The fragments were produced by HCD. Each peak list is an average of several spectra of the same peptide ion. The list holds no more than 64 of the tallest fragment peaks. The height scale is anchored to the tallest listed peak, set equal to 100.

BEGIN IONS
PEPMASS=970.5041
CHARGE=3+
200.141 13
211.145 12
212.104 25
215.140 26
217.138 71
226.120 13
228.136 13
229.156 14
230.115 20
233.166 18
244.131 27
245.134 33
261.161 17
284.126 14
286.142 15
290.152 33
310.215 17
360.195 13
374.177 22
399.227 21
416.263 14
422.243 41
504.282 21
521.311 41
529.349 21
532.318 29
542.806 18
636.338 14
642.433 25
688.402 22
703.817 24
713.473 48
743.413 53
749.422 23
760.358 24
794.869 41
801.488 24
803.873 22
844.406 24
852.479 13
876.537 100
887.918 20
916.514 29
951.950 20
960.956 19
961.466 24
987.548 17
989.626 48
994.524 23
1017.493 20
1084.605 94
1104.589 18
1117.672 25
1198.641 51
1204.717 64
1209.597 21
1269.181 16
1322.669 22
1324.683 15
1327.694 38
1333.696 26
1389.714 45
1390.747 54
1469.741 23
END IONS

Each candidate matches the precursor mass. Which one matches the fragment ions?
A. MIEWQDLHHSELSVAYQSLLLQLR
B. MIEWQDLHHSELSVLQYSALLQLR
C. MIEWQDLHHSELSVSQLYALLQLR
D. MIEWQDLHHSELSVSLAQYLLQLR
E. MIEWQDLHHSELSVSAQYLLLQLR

The answer is C. Number of matched b and y ions: 10 for A, 11 for B, 15 for C, 11 for D and 11 for E.

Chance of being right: 99%
Labelled peaks: 217.14 -> a2 | 245.13 -> b2 | 374.18 -> b3 | 416.26 -> y3 | 529.35 -> y4 | 642.43 -> y5 | 703.82 -> b11^2 | 713.47 -> y6 | 760.36 -> b12^2 | 794.87 -> b13-H2O^2 | 803.87 -> b13^2 | 844.41 -> b14-H2O^2 | 876.54 -> y7 | 887.92 -> b15-H2O^2 | 951.95 -> b16-H2O^2 | 960.96 -> b16^2 | 961.47 -> b16^2 isotope | 989.63 -> y8 | 1017.49 -> b17^2 | 1117.67 -> y9 | 1204.72 -> y10 | 1324.68 -> y22-NH3^2